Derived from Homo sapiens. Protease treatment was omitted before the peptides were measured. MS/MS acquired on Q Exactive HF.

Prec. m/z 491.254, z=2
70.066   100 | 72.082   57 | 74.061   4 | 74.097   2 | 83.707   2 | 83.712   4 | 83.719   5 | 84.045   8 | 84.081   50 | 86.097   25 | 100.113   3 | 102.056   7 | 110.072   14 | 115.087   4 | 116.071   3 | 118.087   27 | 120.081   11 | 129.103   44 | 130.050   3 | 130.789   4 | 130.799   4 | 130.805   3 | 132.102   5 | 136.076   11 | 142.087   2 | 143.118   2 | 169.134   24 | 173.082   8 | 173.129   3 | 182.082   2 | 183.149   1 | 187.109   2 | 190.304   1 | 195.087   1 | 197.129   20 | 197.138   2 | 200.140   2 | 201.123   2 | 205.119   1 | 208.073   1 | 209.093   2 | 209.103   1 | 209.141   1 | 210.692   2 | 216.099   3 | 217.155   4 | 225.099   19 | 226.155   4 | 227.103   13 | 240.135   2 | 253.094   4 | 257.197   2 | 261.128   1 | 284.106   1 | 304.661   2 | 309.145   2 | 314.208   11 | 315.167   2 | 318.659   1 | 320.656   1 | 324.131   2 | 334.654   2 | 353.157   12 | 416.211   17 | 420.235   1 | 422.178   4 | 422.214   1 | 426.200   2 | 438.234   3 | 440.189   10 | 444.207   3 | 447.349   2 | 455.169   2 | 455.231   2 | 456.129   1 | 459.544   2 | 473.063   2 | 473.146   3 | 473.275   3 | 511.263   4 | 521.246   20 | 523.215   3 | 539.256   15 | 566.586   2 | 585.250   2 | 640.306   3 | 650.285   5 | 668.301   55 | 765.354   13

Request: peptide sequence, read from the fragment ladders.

The precursor appears at m/z 491.254 with charge 2+; its neutral mass is 980.493 Da.

The y-ion series, read from the C-terminus, with a start of 19.018 (water plus a proton):
y1 118.087: +99.069 = V
y2 217.155: +99.068 = V
y3 314.208: +97.053 = P
How far from the last y ion to MH+? 667.29 = residues left unassigned

Take a proton (1.007) as the start and read the b series from the N-terminus:
b2 225.099: +224.092 = a gap that could be H + S
b3 353.157: +128.058 = Q
b4 440.189: +87.032 = S
b5 539.256: +99.067 = V
b6 668.301: +129.045 = E
b7 765.354: +97.053 = P
From the final b ion to the full peptide (MH+, water subtracted): 198.14 = a mass that would fit V + V

The steps fix (224.092 Da)QSVEPVV, where a mass stands for residues that they leave open.

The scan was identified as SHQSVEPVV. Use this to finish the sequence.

224.092 = SH (calculated 224.091)
Its calculated mass is 980.493 Da, and the precursor gives 980.493.

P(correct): 0.99
Assignments: 70.066 -> immonium P | 72.082 -> immonium V | 84.045 -> immonium E-H2O | 102.056 -> immonium E | 110.072 -> immonium H | 118.087 -> y1 | 169.134 -> PV-CO internal | 187.109 -> SV internal | 197.129 -> PV internal | 209.093 -> EP-H2O internal | 216.099 -> QS internal | 217.155 -> y2 | 225.099 -> b2 | 227.103 -> EP internal | 261.128 -> b5-H2O++ | 314.208 -> y3 | 315.167 -> QSV internal | 334.654 -> b6++ | 353.157 -> b3 | 422.178 -> b4-H2O | 440.189 -> b4 | 444.207 -> QSVE internal | 511.263 -> a5 | 521.246 -> b5-H2O | 539.256 -> b5 | 640.306 -> a6 | 650.285 -> b6-H2O | 668.301 -> b6 | 765.354 -> b7